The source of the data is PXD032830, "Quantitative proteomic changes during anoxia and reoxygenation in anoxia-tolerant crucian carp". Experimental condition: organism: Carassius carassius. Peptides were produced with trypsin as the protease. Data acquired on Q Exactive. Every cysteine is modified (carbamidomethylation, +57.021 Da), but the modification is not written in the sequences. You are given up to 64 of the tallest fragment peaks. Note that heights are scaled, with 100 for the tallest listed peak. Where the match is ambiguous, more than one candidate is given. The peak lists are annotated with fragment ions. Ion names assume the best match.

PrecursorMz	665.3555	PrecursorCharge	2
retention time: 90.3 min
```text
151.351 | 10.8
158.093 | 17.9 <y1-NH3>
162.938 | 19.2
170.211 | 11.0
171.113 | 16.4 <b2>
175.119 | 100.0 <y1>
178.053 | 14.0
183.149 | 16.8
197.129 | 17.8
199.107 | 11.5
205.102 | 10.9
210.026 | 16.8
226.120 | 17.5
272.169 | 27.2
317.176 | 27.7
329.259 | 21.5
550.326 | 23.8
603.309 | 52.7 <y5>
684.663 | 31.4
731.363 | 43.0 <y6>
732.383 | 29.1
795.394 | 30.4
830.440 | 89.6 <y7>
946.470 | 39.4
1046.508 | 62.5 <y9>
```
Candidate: LGLTDVQAELDR
Estimated probability: 99%
Other contenders: -
Error: +2.1 ppm
Intensity explained: 50%
Backbone bonds with an ion: 6 of 11